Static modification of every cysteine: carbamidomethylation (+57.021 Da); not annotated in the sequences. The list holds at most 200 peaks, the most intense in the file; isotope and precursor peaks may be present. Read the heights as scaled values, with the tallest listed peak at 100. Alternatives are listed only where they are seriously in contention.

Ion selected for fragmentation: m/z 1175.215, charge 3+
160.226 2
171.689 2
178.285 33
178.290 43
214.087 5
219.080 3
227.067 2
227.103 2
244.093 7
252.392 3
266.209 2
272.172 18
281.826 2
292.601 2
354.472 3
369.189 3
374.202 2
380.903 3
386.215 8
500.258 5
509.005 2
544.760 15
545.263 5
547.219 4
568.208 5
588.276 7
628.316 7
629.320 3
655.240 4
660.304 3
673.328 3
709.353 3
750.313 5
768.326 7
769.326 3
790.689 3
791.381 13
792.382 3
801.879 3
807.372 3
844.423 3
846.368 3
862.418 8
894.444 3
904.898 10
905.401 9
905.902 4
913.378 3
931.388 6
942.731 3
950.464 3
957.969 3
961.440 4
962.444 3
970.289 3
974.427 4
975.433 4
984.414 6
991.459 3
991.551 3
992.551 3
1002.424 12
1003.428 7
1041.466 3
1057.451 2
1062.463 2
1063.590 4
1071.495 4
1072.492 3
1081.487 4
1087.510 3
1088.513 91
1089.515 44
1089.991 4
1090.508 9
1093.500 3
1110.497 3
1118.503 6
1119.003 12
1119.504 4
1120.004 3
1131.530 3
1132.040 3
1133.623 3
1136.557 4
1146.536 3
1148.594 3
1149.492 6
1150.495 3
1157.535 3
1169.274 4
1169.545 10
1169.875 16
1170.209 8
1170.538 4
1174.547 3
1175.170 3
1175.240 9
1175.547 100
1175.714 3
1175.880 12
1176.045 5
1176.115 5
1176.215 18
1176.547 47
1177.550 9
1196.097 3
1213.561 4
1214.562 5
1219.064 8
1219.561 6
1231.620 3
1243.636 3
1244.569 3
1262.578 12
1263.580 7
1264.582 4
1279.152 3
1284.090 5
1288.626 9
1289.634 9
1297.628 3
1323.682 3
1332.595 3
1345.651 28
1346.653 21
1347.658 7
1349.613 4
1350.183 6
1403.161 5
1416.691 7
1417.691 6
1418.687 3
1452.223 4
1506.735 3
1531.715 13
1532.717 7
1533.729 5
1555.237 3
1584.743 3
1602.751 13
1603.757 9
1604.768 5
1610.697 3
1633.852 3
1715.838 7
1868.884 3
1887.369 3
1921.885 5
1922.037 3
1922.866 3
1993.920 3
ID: FM(+15.99)SDASIYAFLSMEQAIADAGLSPEAYQNNPR (prob. 99%)
Modified residues: oxidation on M2
Backbone bonds with an ion: 24 of 31
Protein match: 3-oxoacyl-[acyl-carrier-protein] synthase 1 (fabB, P0A953)
Position in protein: 67-98
Species: Escherichia coli
Precursor neutral mass: 3522.623 Da
Order not shown by the fragments: F1-A5, M13-E14, Q15-A16, P31-R32
Peak annotations:
219.080: internal-SM
227.103: internal-PE
244.093: internal-DAG
272.172: y2
369.189: y3-NH3
386.215: y3
500.258: y4
544.760: y9 2+
545.263: y9 2+ isotope
568.208: b5
588.276: y10 2+
628.316: y5
629.320: y5 isotope
655.240: b6
673.328: y12 2+
750.313: b7-H2O
768.326: b7
769.326: b7 isotope
791.381: y6
792.382: y6 isotope
801.879: y15 2+
862.418: y7
913.378: b8-H2O
931.388: b8
957.969: y18 2+
974.427: y8-NH3
975.433: y8-NH3 isotope
984.414: b9-H2O
991.459: y8
1002.424: b9
1003.428: b9 isotope
1071.495: y9-NH3
1072.492: y9-NH3 isotope
1088.513: y9
1089.515: y9 isotope
1131.530: y21 2+
1132.040: y21 2+ isotope
1149.492: b10
1150.495: b10 isotope
1157.535: y10-H2O
1169.545: precursor-NH3 3+
1169.875: precursor-NH3 3+ isotope
1170.209: precursor-NH3 3+ 2nd isotope
1170.538: precursor-NH3 3+ 3rd isotope
1244.569: b11-H2O
1262.578: b11
1263.580: b11 isotope
1264.582: b11 2nd isotope
1288.626: y11
1289.634: y11 isotope
1345.651: y12
1346.653: y12 isotope
1347.658: y12 2nd isotope
1349.613: b12
1416.691: y13
1417.691: y13 isotope
1418.687: y13 2nd isotope
1531.715: y14
1532.717: y14 isotope
1533.729: y14 2nd isotope
1584.743: y15-H2O
1602.751: y15
1603.757: y15 isotope
1604.768: y15 2nd isotope
1715.838: y16
1921.885: b17

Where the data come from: The origin of the sample is Escherichia coli. Conditions of this sample: fraction: peptide SEC fraction 6. Proteins were digested with trypsin. Data were collected with HCD fragmentation on Orbitrap Fusion Lumos.